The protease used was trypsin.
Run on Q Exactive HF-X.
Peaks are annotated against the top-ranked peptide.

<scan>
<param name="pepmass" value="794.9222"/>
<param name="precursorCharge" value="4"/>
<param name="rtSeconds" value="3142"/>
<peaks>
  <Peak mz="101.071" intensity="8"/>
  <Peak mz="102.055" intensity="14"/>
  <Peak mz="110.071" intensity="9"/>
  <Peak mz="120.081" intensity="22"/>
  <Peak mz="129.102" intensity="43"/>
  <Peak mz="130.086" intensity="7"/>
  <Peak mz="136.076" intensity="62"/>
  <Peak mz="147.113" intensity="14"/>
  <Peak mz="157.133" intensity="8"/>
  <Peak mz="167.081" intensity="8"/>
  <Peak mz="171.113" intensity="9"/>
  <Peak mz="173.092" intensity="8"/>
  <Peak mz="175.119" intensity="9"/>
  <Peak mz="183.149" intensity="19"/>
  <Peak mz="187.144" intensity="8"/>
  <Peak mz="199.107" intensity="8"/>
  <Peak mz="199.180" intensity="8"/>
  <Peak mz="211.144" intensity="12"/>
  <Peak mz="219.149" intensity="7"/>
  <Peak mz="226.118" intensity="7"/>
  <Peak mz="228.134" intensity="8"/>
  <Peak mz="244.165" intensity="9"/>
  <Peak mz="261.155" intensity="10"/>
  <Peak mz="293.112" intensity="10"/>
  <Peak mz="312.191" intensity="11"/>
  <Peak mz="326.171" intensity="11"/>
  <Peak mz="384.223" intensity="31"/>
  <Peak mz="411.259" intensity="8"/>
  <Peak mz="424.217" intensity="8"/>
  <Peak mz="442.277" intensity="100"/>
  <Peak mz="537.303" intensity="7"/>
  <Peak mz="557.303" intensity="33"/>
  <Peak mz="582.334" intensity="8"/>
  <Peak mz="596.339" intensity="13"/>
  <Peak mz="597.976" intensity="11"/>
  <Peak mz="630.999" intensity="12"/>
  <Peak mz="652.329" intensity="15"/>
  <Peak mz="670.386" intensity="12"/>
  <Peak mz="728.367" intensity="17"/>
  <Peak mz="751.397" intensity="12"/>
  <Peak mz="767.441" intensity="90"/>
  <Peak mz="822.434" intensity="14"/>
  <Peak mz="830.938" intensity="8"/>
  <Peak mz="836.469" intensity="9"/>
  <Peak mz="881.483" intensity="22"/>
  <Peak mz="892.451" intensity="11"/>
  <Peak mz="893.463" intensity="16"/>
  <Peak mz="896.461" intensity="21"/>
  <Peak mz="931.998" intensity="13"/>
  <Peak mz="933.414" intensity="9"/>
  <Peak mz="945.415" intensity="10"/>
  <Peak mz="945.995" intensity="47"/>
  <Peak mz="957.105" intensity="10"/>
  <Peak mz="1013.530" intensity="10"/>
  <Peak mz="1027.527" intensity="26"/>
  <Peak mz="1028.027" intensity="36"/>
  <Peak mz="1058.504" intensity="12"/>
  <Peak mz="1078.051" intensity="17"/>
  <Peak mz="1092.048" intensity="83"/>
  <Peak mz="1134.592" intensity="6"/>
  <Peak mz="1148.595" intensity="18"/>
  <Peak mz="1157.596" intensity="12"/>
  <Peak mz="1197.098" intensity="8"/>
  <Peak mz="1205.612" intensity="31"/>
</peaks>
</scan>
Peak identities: 101.071 is immonium Q; 102.055 is immonium E; 110.071 is immonium H; 136.076 is immonium Y; 171.113 is int(LG); 175.119 is y1; 183.149 is int(PL-28); 199.180 is a2; 211.144 is int(PL); 228.134 is int(QV); 293.112 is int(YE); 326.171 is int(PLD); 384.223 is y7^2+; 442.277 is y4; 557.303 is y5; 597.976 is b15^3+; 630.999 is b16^3+; 670.386 is y6; 728.367 is b18^3+; 767.441 is y7; 822.434 is b14-17^2+; 830.938 is b14^2+; 881.483 is y8; 896.461 is b15^2+; 945.995 is b16^2+; 1027.527 is b17^2+; 1028.027 is b17^2+ isotope; 1092.048 is b18^2+; 1148.595 is b19^2+; 1197.098 is b20-17^2+; 1205.612 is b20^2+
Putative peptide: ILQVEREGALHREEMVYELNPLDPLGR
Probability: 90%
Formula: C139H226N40O43S; Mass error: +4.7 ppm; Bond coverage: 11 of 26; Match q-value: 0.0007; Order not fixed by the main ion series: I1-E14, P24-G26